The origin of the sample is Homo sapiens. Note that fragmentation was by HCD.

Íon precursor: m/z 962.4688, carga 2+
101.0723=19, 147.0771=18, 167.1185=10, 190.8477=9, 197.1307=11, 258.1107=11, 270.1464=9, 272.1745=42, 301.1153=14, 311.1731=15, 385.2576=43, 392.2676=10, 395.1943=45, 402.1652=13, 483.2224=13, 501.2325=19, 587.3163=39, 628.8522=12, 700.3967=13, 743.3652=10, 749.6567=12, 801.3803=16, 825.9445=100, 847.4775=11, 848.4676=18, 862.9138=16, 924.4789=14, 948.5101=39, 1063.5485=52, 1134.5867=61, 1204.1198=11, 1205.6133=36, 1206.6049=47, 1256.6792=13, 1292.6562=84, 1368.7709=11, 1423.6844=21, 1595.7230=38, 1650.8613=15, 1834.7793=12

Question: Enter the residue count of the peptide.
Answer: Peptide length = 18 residues.

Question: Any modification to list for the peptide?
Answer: No, nothing to report.

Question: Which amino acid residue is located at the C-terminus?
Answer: Arginine (R).

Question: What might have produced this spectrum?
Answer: VTQGDMSAADTFLSDLPR
Estimated confidence: 99%

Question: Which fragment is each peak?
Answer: y2+ = 272.1745, y3+ = 385.2576, y5+ = 587.3163, y6+ = 700.3967, y7+ = 847.4775, y8+ = 948.5101, y9+ = 1063.5485, y10+ = 1134.5867, y11+ = 1205.6133, y12+ = 1292.6562, y13+ = 1423.6844, y15+ = 1595.7230, b5+ = 501.2325, b3-H2O+ = 311.1731, b5-H2O+ = 483.2224, AAD internal = 258.1107, QGD internal = 301.1153, TQGD internal = 402.1652, Q immonium = 101.0723